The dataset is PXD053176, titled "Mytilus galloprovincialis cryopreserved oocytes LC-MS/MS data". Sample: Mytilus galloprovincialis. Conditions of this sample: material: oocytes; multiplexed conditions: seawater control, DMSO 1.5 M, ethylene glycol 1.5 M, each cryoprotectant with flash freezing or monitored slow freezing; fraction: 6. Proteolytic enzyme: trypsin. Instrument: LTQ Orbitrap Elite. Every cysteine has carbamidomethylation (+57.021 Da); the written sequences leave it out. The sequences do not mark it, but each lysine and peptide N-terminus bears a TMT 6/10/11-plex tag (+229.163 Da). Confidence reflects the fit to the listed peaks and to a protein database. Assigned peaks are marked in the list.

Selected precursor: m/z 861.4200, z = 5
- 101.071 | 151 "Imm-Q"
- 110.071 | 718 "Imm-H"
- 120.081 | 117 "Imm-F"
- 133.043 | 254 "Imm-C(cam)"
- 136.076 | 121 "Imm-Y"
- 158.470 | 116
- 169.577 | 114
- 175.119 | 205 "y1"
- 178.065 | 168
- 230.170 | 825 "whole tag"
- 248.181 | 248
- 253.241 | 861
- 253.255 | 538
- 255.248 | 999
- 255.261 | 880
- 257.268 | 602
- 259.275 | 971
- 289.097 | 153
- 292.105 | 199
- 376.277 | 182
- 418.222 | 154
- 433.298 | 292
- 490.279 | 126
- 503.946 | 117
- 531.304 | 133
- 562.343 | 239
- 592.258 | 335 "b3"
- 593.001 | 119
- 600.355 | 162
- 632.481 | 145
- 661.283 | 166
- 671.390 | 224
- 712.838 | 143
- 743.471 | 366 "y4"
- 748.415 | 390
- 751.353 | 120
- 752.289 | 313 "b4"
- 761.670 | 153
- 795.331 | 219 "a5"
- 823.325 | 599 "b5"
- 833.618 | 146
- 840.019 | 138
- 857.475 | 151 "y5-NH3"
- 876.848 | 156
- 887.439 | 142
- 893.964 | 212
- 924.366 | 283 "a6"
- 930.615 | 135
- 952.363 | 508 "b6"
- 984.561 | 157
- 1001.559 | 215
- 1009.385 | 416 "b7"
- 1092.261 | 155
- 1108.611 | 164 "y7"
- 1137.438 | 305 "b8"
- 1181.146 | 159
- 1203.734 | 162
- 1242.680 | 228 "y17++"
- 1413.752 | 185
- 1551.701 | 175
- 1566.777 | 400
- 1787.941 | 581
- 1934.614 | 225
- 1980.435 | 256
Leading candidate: SCDCAEGQCQAGEHYLDQLKDTVAFSMPNKR 0.90
Elemental formula: C172[13C]12H291N48[15N]3O59S4 | Theoretical neutral mass: 4302.0535 Da | Explained intensity: 34% | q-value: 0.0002 | From protein: Alanine--glyoxylate aminotransferase 2, mitochondrial (MGAL_10B072863, A0A8B6E375)